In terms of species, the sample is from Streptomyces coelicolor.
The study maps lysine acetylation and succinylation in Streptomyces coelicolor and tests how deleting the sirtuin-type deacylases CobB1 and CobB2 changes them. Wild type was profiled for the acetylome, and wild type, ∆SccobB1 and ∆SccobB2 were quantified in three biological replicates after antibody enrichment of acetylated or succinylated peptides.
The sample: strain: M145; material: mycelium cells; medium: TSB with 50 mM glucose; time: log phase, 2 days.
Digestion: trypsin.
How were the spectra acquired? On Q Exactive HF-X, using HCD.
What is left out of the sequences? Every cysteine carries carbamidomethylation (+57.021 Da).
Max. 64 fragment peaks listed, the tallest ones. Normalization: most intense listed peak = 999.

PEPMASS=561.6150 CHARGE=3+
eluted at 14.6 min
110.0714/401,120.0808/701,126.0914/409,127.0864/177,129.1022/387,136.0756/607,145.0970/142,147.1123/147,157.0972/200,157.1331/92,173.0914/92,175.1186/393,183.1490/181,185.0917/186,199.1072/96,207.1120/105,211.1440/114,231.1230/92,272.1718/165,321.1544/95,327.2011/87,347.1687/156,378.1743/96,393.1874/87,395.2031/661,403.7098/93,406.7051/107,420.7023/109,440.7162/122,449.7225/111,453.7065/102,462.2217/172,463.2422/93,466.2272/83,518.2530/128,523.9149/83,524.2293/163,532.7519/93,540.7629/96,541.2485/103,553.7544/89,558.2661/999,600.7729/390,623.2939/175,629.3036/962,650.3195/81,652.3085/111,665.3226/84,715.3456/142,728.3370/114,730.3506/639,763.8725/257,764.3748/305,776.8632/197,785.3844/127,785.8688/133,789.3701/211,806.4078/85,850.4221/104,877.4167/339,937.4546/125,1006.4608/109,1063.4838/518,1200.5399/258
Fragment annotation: y1+ +R = 175.1186, y3+ +GY = 395.2031, y4+ +Y = 558.2661, y5+ +A = 629.3036, y6+ +T = 730.3506, y7+ +F = 877.4167, y8+ +E = 1006.4608, y9+ +G = 1063.4838, y10+ +H = 1200.5399, y10++ = 600.7729, y12++ +TK = 715.3456, y13++ +P = 763.8725, b1+ +[Carbamyl]-L = 157.0972, b7+ = 806.4078, b7++ = 403.7098, y2-NH3+ = 321.1544, y3-NH3+ = 378.1743, a1+ = 129.1022, a3+ = 327.2011, int TA-CO = 145.0970, int TA = 173.0914, int PT = 199.1072, imm(H) = 110.0714, imm(F) = 120.0808, imm(Y) = 136.0756, y13++ 13C = 764.3748
Top hit: [Carbamyl]-LPTKHGEFTAYGYR, 85% / LPTK[Carbamyl]HGEFTAYGYR, 5%
Same sequence; the site is what is uncertain.
Formula: C77H111N21O22
Calculated mass: 1681.8213 Da
Mass error: +1.1 ppm
Intensity explained: 64%
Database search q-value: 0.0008
From protein: Riboflavin biosynthesis protein RibBA (ribBA, Q9EWJ8)
Residues whose order the peaks leave open: T3-K4, G12-Y13